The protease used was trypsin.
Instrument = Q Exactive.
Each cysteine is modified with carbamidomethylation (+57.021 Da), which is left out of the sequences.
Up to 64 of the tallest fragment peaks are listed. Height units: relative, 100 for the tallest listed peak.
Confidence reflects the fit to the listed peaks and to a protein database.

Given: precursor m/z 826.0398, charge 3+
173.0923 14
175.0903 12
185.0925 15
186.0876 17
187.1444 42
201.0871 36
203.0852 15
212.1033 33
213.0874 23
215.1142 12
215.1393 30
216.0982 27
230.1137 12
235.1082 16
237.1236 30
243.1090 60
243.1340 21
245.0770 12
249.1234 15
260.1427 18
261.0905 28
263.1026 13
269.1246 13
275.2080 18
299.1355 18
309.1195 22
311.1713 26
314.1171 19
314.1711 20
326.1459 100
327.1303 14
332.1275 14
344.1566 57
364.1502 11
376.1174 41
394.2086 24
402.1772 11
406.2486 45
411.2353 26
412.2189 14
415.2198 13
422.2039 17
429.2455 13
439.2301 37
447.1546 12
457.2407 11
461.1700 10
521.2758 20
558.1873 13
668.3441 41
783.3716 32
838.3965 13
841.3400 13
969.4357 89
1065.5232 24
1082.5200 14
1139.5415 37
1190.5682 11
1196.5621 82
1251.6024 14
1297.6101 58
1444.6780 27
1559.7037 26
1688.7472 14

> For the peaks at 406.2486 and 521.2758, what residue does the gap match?
Delta = 115.0272; match: aspartate (D) (residue mass 115.0269).

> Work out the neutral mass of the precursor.
By the relation M = (m/z − 1.00728) × 3, M is 2475.098 Da.

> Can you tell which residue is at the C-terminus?
Lysine, i.e. K.

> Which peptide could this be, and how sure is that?
* GGQTIEAMEDFTGGLGEDFDMKK - 0.99

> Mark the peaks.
[(275.2080, "y2"), (406.2486, "y3"), (521.2758, "y4"), (668.3441, "y5"), (783.3716, "y6"), (969.4357, "y8"), (1082.5200, "y9"), (1139.5415, "y10"), (1196.5621, "y11"), (1297.6101, "y12"), (1444.6780, "y13"), (1559.7037, "y14"), (1688.7472, "y15"), (243.1090, "b3"), (344.1566, "b4"), (457.2407, "b5"), (326.1459, "b4-H2O"), (327.1303, "b4-NH3"), (439.2301, "b5-H2O"), (215.1142, "a3"), (429.2455, "a5"), (173.0923, "internal EA-CO"), (175.0903, "internal AM-CO"), (186.0876, "internal GQ"), (187.1444, "internal TI-CO"), (201.0871, "internal EA"), (203.0852, "internal AM"), (212.1033, "internal QT-H2O"), (215.1393, "internal TI"), (216.0982, "internal TGG"), (230.1137, "internal QT"), (235.1082, "internal DF-CO"), (243.1340, "internal IE"), (245.0770, "internal ED"), (249.1234, "internal FT"), (260.1427, "internal MK"), (261.0905, "internal ME"), (263.1026, "internal DF"), (314.1171, "internal EAM-H2O"), (314.1711, "internal IEA"), (332.1275, "internal EAM"), (364.1502, "internal DFT"), (376.1174, "internal MED"), (415.2198, "internal TIEA"), (447.1546, "internal AMED"), (461.1700, "internal EAME")]

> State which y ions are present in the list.
y2, y3, y4, y5, y6, y8, y9, y10, y11, y12, y13, y14 and y15.

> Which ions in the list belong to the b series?
b3, b4 and b5.

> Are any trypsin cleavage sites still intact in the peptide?
missed=1; after K22.